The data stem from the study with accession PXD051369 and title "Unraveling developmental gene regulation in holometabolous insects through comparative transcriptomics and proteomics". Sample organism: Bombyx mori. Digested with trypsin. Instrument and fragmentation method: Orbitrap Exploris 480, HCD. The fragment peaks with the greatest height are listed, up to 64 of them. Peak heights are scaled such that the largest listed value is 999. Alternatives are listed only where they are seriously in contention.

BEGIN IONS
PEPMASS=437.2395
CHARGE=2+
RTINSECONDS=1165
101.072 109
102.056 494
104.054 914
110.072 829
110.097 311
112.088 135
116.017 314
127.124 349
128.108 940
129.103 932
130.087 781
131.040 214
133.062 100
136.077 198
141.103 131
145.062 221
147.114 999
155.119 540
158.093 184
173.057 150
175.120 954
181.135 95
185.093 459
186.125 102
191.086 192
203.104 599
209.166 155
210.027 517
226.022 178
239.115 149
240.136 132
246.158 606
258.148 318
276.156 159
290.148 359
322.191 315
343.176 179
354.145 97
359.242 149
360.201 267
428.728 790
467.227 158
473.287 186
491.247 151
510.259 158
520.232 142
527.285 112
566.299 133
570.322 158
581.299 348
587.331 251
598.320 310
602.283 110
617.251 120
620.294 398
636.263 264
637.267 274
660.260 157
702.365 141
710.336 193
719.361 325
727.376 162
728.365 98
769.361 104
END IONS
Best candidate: [Delta:H(2)C(2)]-KVESGAEK
How sure: 90%
Mods: an acetaldehyde adduct on the N-terminus
Theoretical neutral mass: 872.4603 Da
Precursor error: +4.7 ppm
Share of listed intensity explained: 38%
Cleavages seen: 6 of 7
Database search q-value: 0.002
Precursor neutral mass: 872.464 Da
Order not shown by the fragments: S4-G5
Fragment ions:
* 147.114 = y1
* 276.156 = y2
* 491.247 = y5
* 620.294 = y6
* 719.361 = y7
* 155.119 = b1
* 527.285 = b5
* 598.320 = b6
* 727.376 = b7
* 129.103 = y1-H2O
* 130.087 = y1-NH3
* 258.148 = y2-H2O
* 602.283 = y6-H2O
* 510.259 = b5-NH3
* 581.299 = b6-NH3
* 710.336 = b7-NH3
* 127.124 = a1
* 428.728 = p-NH3++
* 102.056 = imm E